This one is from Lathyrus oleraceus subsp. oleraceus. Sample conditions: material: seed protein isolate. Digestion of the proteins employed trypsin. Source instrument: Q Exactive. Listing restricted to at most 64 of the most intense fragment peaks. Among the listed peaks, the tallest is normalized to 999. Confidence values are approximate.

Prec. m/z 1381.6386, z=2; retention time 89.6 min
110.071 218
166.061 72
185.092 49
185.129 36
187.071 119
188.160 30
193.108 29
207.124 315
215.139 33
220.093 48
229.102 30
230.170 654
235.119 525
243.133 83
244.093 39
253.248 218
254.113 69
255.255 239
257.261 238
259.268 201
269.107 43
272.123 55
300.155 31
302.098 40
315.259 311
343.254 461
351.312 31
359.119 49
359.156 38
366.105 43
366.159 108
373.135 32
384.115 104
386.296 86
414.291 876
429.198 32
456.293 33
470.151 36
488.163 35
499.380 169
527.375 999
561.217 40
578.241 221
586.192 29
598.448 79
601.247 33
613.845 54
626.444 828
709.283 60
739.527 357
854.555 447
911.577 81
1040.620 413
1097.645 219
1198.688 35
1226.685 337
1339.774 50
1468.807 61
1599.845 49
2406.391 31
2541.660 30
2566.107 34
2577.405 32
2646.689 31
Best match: [+229.1629]-IALVIDGEGELEMAC[+45.9877]PHMPSSSSN (fairly confident, 90%)
Taxon: Pisum sativum
Measured neutral mass: 2761.263 Da
Assignments: 220.093 y2; 578.241 y6; 709.283 y7; 343.254 b1; 414.291 b2; 527.375 b3; 626.444 b4; 739.527 b5; 854.555 b6; 911.577 b7; 1040.620 b8; 1097.645 b9; 1226.685 b10; 1339.774 b11; 1468.807 b12; 1599.845 b13; 561.217 y6-NH3; 315.259 a1; 386.296 a2; 499.380 a3; 598.448 a4; 1198.688 a10; 185.092 internal PS; 185.129 internal AL; 187.071 internal GE; 207.124 internal PH-CO; 215.139 internal EL-CO; 229.102 internal MP; 235.119 internal PH; 243.133 internal EL; 244.093 internal GEG; 254.113 internal PSS-H2O; 269.107 internal HM; 272.123 internal PSS; 300.155 internal GEL; 302.098 internal DGE; 359.119 internal DGEG; 359.156 internal PSSS; 366.159 internal PHM; 373.135 internal GEGE; 384.115 internal C[+45.9877]PH; 429.198 internal EGEL; 110.071 H immonium; 230.170 whole tag